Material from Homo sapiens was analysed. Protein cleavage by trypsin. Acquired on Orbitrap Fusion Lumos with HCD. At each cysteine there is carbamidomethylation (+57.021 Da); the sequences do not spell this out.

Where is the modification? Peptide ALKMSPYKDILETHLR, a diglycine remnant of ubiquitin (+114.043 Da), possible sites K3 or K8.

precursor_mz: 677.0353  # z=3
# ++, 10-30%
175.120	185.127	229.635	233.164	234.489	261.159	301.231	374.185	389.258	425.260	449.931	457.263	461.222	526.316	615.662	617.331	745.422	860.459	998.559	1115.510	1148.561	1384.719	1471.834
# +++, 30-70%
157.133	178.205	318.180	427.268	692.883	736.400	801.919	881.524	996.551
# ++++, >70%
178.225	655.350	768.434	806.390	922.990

Localized to K3: ALK[GG]MSPYKDILETHLR. Checked against b3 at 427.268, y11(2+) at 692.883 and y13(2+) at 801.919: K3 fits, no fit for K8.

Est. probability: 99%
Annotated peaks: a2 157.133, y1 175.120, b2 185.127, internal K[GG]M 374.185, y3 425.260, b3 427.268, internal ILET 457.263, internal K[GG]MS 461.222, y4 526.316, y14(3+) 615.662, internal PYKDI 617.331, y5 655.350, y11(2+) 692.883, y12(2+) 736.400, y6 768.434, y13(2+) 801.919, y7 881.524, y14(2+) 922.990, y8 996.551, b9 1148.561